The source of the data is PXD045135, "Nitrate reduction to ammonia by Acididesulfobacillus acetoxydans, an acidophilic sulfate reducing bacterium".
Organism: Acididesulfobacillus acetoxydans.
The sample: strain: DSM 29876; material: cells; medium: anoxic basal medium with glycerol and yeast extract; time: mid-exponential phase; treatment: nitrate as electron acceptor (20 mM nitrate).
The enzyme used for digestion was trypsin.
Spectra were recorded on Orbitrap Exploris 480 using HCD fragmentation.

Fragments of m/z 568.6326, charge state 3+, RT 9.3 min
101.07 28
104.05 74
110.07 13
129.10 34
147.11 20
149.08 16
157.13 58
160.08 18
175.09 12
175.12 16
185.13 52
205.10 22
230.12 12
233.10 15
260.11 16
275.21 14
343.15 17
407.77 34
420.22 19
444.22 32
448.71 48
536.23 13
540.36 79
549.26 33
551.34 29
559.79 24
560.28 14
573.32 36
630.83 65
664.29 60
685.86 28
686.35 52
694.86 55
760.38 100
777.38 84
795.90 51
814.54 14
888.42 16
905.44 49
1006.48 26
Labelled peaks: 147.11 is y(1)+ +K; 275.21 is y(2)+ +K; 814.54 is y(7)+; 407.77 is y(7)++; 573.32 is y(10)++ +SED; 630.83 is y(11)++ +D; 694.86 is y(12)++ +Q; 760.38 is y(13)++ +M; 795.90 is y(14)++ +A; 185.13 is b(2)+ +LA; 129.10 is y(1)-H2O+; 685.86 is y(12)-H2O++; 686.35 is y(12)-NH3++; 157.13 is a(2)+; 260.11 is internal MQ; 101.07 is imm. Q; 104.05 is imm. M
Likeliest peptide: LAMQDSEDVRGVQKK, secure, 99%
Modified residues: none
Chemical formula: C70H122N22O25S
Calculated mass: 1702.8672 Da
Mass error: +5.1 ppm
Share of listed intensity explained: 52%
Protein match: Aspartokinase (DEACI_0976, A0A8S0X0D5)
Protein's organism: Acididesulfobacillus acetoxydans
Apparently also in the isolation window: MTQLDESSAR [z=2] - 175.12 is y(1)+; 233.10 is b(2)+; 420.22 is y(4)+; 549.26 is y(5)+; 664.29 is y(6)+; 777.38 is y(7)+; 905.44 is y(8)+; 1006.48 is y(9)+